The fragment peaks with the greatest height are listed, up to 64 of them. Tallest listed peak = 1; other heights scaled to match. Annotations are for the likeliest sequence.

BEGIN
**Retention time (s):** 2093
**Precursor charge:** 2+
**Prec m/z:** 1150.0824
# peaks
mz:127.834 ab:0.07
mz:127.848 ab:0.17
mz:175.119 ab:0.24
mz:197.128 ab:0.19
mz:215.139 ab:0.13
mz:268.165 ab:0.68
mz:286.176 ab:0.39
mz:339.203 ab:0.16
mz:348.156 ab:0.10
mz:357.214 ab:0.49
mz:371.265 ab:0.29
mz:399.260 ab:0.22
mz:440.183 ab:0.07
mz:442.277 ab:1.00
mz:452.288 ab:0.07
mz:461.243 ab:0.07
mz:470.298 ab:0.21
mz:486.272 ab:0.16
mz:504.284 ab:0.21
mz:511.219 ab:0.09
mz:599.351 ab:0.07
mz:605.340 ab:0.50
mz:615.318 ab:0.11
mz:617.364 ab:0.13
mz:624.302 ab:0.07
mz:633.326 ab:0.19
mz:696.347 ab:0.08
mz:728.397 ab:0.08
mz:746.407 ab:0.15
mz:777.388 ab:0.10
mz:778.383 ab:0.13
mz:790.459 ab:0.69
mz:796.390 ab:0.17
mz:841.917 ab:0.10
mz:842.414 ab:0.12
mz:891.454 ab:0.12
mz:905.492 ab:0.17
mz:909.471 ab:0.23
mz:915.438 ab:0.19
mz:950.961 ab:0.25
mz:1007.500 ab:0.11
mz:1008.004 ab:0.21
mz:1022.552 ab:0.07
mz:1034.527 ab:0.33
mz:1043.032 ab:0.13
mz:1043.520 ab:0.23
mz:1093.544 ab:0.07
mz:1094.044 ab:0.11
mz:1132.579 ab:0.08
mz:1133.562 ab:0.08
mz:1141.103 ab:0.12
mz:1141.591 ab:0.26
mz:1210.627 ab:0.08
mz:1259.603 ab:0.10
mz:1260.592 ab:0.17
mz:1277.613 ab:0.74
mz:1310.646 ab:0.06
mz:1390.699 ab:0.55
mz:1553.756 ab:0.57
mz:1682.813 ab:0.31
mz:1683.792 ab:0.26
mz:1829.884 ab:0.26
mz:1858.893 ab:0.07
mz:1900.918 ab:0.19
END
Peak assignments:
m/z 175.119: y_1
m/z 197.128: b_2-18
m/z 215.139: b_2
m/z 268.165: b_3-18
m/z 286.176: b_3
m/z 348.156: internal AFE
m/z 357.214: internal TAIA
m/z 371.265: a_4
m/z 399.260: b_4
m/z 440.183: internal FEY
m/z 442.277: y_4
m/z 452.288: b_5-18
m/z 461.243: internal IAFE
m/z 470.298: b_5
m/z 511.219: internal AFEY
m/z 599.351: b_6-18
m/z 605.340: y_5
m/z 617.364: b_6
m/z 728.397: b_7-18
m/z 746.407: b_7
m/z 777.388: y_13^2
m/z 790.459: y_7
m/z 841.917: y_14^2
m/z 842.414: y_14^2 13C
m/z 891.454: b_8-18
m/z 905.492: y_8
m/z 909.471: b_8
m/z 915.438: y_15^2
m/z 950.961: y_16^2
m/z 1007.500: y_17^2
m/z 1008.004: y_17^2 13C
m/z 1022.552: b_9
m/z 1034.527: y_9
m/z 1043.032: y_18^2
m/z 1093.544: y_19^2
m/z 1094.044: y_19^2 13C
m/z 1259.603: y_11-18
m/z 1260.592: y_11-17
m/z 1277.613: y_11
m/z 1390.699: y_12
m/z 1553.756: y_13
m/z 1682.813: y_14
m/z 1829.884: y_15
m/z 1900.918: y_16
Suggested sequence: ITAIAFEYIQDEDGKYPAVR (high, 99%)
Calculated mass: 2298.1532 Da
Mass error: -1.3 ppm
Intensity explained: 80%
Protein: alanine dehydrogenase (Celly_2973, F0RCQ8)
Organism: Cellulophaga lytica
Residues the ladder does not order: Q10-D11, G14-K15, P17-V19

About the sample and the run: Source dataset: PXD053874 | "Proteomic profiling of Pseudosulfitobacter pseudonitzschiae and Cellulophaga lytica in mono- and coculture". The study's record names Cellulophaga lytica and Pseudosulfitobacter pseudonitzschiae. Sample conditions: material: cells from agar colonies; medium: RMAR agar (1.2% agar). Peptides were produced with trypsin as the protease. Precursors were fragmented using HCD; instrument: Orbitrap Exploris 480.